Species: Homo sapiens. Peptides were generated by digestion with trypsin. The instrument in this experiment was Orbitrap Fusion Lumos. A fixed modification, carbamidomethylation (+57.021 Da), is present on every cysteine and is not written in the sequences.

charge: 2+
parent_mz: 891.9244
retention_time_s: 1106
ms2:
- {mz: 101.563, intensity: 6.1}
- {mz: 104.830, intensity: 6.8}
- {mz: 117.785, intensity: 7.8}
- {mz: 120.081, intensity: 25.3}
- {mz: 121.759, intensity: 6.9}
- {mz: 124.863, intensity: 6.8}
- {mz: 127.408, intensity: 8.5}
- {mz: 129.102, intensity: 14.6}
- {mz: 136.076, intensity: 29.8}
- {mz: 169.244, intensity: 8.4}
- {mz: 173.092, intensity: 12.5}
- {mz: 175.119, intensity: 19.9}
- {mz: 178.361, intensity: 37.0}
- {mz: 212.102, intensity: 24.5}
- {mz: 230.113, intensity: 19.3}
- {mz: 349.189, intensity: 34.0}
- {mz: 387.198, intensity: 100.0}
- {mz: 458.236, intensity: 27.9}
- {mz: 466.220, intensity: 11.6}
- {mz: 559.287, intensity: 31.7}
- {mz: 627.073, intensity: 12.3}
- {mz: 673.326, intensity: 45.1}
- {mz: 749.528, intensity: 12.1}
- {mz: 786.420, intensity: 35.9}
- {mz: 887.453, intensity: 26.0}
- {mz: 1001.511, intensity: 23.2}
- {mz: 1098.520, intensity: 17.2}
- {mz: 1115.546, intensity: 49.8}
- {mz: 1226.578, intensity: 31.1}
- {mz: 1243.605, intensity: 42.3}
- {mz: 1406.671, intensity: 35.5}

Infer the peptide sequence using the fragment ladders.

Neutral precursor mass: 1781.834 Da, from m/z 891.9244 at charge 2+.

y series, C-terminal residue first, counted from water plus a proton (19.018):
y1 175.119: +156.101 = R
y3 387.198: +212.079 = a mass that would fit D + P
y4 458.236: +71.038 = A
y5 559.287: +101.051 = T
y6 673.326: +114.039 = N
y7 786.420: +113.094 = L/I
y8 887.453: +101.033 = T
y9 1001.511: +114.058 = N
y10 1115.546: +114.035 = N
y11 1243.605: +128.059 = Q
y12 1406.671: +163.066 = Y
From the final y ion to the whole peptide (MH+): 376.17 = residues left unassigned

b ions read from the N-terminal end; the starting point is a proton (1.007):
b2 173.092: +172.085 = a mass that would fit A + T
b3 230.113: +57.021 = G

Given the precursor mass, the b ion at 230.113 and the y ion at 1406.671 break bonds that are 147.06 apart: F

Result: {172.085}GFYQNNTLNTA{212.079}R, incomplete where a mass is shown. Any L could be I.

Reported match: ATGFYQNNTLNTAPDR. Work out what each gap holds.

Gap 172.085 -> AT (172.085)
Gap 212.079 -> PD (212.080)
Total: 1781.833 Da calculated, 1781.834 Da from the precursor.

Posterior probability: 99%
Identified fragments:
387.198 y3
1115.546 y10
673.326 y6
1243.605 y11
786.420 y7
1406.671 y12
559.287 y5
1226.578 y11-NH3
136.076 immonium Y
458.236 y4
887.453 y8
120.081 immonium F
212.102 b3-H2O
1001.511 y9
175.119 y1
230.113 b3
1098.520 y10-NH3
173.092 b2